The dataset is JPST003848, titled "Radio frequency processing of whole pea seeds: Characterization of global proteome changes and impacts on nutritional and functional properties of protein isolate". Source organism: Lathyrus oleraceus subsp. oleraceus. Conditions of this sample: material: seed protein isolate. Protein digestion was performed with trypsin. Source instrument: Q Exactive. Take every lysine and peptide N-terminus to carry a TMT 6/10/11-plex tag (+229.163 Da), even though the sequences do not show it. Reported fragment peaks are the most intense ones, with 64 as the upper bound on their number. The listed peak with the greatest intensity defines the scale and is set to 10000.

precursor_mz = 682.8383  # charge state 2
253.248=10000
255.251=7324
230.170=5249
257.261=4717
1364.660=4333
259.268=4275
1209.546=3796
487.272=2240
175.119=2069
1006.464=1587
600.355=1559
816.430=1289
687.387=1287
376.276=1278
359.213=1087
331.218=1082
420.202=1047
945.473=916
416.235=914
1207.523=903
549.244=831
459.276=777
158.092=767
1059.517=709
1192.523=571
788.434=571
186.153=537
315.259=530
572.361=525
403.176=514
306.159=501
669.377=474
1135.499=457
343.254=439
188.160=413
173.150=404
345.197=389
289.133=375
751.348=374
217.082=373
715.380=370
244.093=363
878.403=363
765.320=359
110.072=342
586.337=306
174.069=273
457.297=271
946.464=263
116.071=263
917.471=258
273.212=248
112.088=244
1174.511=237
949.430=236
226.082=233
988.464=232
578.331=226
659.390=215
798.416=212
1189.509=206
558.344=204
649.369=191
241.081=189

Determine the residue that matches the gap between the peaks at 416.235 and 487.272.
The spacing of 71.037 matches alanine (A), whose residue mass is 71.037.

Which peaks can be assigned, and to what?
| m/z | ion |
|---|---|
| 175.119 | y1 +R |
| 306.159 | y2 +M |
| 420.202 | y3 +N |
| 549.244 | y4 +E |
| 765.320 | y6 +SE |
| 878.403 | y7 +L |
| 1006.464 | y9 +GA |
| 359.213 | b1 +E |
| 416.235 | b2 +G |
| 487.272 | b3 +A |
| 600.355 | b4 +L |
| 687.387 | b5 +S |
| 816.430 | b6 +E |
| 945.473 | b7 +E |
| 1059.517 | b8 +N |
| 158.092 | y1-NH3 |
| 289.133 | y2-NH3 |
| 403.176 | y3-NH3 |
| 669.377 | b5-H2O |
| 798.416 | b6-H2O |
| 331.218 | a1 |
| 459.276 | a3 |
| 572.361 | a4 |
| 659.390 | a5 |
| 788.434 | a6 |
| 917.471 | a7 |
| 1364.660 | p |
| 112.088 | Imm-R-NH3 |
| 230.170 | whole tag |

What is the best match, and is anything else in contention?
EGALSEENMR
Certainty: 0.99
Could also be: n/a